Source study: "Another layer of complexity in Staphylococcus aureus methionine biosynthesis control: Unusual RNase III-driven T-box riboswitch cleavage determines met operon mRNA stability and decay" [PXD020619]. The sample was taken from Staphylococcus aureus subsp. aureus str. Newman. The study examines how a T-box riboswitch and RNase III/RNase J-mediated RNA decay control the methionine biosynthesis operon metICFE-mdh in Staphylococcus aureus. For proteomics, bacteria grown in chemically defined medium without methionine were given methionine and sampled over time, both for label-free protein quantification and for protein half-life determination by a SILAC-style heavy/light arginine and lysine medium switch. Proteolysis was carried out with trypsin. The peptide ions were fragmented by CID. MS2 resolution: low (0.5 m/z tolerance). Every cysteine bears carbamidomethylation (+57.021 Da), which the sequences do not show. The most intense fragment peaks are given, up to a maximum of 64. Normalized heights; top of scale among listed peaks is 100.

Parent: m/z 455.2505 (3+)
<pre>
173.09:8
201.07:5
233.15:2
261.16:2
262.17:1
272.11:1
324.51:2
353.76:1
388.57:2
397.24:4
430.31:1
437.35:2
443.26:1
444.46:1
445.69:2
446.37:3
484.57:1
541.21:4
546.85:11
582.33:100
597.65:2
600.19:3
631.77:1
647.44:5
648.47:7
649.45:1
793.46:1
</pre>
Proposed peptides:
1. TVAWISGVEHVR[+10.0083]	near certain, 99%
Molecular formula: C55[13C]6H96N14[15N]4O17; Calculated monoisotopic mass: 1362.7284 Da; Mass error: +1.0 ppm; Intensity explained: 76%; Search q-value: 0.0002; Protein match: Asparagine--tRNA ligase (asnS, A6QH05); Taxon: Staphylococcus aureus; Order taken from the database: T1-V2, W4-I5, S6-H10, V11-R12
Matched peaks: 173.09: a2, 201.07: b2, 397.24: y7^2, 541.21: b10^2, 546.85: y9^2, 582.33: y10^2, 793.46: y7